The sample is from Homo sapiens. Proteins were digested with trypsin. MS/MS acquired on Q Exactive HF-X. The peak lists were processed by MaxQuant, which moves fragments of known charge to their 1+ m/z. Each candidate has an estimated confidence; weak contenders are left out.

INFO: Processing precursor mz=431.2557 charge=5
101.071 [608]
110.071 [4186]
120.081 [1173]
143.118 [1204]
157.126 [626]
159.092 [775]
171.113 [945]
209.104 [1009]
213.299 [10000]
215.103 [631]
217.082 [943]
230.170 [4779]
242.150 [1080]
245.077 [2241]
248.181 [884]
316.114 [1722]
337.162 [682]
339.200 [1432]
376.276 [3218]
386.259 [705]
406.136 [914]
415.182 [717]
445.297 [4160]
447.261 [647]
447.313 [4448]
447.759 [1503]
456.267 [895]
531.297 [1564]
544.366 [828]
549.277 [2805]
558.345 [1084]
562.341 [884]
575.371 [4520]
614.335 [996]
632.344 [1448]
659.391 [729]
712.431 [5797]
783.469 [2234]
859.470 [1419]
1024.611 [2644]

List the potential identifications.
SK[TMT6plex]VDEAVAVLQAHQAK[TMT6plex] (confidence 0.99)

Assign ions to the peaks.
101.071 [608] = Q immonium
110.071 [4186] = H immonium
120.081 [1173] = n/a
143.118 [1204] = AV-CO internal
157.126 [626] = n/a
159.092 [775] = n/a
171.113 [945] = AV internal
209.104 [1009] = AH internal
213.299 [10000] = n/a
215.103 [631] = VD internal
217.082 [943] = DE-CO internal
230.170 [4779] = whole tag
242.150 [1080] = LQ internal
245.077 [2241] = DE internal
248.181 [884] = n/a
316.114 [1722] = DEA internal
337.162 [682] = QAH internal
339.200 [1432] = n/a
376.276 [3218] = y1
386.259 [705] = n/a
406.136 [914] = n/a
415.182 [717] = VDEA internal
445.297 [4160] = b2
447.261 [647] = n/a
447.313 [4448] = y2
447.759 [1503] = y6-NH3^2
456.267 [895] = y6^2
531.297 [1564] = n/a
544.366 [828] = b3
549.277 [2805] = n/a
558.345 [1084] = y3-NH3
562.341 [884] = y8^2
575.371 [4520] = y3
614.335 [996] = n/a
632.344 [1448] = n/a
659.391 [729] = b4
712.431 [5797] = y4
783.469 [2234] = y5
859.470 [1419] = b6
1024.611 [2644] = y7

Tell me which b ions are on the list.
b2, b3, b4 and b6.